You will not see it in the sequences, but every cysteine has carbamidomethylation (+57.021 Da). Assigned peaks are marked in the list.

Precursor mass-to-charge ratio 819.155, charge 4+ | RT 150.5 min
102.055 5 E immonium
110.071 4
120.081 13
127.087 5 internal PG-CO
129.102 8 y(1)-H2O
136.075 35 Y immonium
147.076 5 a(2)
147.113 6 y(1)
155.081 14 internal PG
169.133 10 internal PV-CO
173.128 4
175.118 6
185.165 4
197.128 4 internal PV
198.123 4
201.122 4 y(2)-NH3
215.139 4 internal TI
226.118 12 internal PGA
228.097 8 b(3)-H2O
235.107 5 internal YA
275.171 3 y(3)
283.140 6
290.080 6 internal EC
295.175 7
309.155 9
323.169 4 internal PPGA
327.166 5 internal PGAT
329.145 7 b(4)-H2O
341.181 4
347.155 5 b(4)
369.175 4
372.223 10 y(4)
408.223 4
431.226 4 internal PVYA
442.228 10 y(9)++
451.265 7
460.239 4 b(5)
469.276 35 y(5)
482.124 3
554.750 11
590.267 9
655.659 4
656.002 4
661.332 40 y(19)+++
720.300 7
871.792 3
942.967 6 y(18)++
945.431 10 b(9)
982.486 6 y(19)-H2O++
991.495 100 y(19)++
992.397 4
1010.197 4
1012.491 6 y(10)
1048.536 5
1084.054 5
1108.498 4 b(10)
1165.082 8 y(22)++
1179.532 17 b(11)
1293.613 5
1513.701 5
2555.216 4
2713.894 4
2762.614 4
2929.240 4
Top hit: SSATIECPVYAIPGATVTWEKEDGELPPGAK (fairly high, 90%)
PTMs: only the fixed ones
Theoretical neutral mass: 3272.5911 Da
Bonds covered: 13 of 30
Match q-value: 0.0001
Protein's organism: Brugia malayi

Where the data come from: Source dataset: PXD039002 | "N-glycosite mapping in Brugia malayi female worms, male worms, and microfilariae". Biological source: Brugia malayi. The sample: material: whole worms; time: adult male; treatment: PNGase F deglycosylation in 18O water; extract: total tryptic peptides (no enrichment). Proteins were proteolysed with trypsin. The mass spectrometer was Q Exactive.